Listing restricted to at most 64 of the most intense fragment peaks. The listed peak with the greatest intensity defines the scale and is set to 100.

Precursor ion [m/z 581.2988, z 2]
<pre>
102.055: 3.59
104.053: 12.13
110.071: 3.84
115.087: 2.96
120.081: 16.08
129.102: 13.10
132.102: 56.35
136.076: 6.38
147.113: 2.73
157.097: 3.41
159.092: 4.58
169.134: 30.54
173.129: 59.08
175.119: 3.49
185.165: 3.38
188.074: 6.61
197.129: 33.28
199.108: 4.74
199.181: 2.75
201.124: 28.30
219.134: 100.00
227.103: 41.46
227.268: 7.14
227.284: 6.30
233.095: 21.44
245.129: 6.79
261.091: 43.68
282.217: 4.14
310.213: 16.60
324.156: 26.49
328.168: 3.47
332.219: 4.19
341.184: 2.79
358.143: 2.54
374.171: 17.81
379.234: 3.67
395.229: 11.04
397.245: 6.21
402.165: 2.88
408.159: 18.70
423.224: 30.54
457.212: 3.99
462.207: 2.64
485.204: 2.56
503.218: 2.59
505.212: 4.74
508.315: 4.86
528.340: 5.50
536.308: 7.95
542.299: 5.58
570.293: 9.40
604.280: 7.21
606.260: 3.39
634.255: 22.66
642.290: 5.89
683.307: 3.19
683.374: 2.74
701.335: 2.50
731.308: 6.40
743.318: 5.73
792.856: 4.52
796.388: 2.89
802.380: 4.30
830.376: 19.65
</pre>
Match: MEFPEPVISI
Chance of being right: 50%
Lower-ranked matches: MEFPEPVISL (50%)
Observed mass: 1160.583 Da
Annotation, assuming the first: 219.13 y2; 132.10 y1; 261.09 b2; 227.10 internal-PE; 197.13 internal-PV; 169.13 internal-PV-CO; 423.22 internal-PEPV; 201.12 y2-H2O; 324.16 internal-PEP; 634.26 b5; 233.10 a2; 830.38 b7; 408.16 b3; 374.17 internal-EFP; 310.21 internal-PVI; 120.08 imm F; 104.05 imm M; 536.31 internal-PEPVI; 245.13 internal-FP; 731.31 b6; 397.25 internal-PVIS; 528.34 y5; 505.21 b4; 199.11 internal-PE-CO; 802.38 a7; 332.22 y3; 102.06 imm E; 606.26 a5; 503.22 internal-EFPE

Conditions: Proteolysis was carried out with trypsin. Fragmentation by HCD.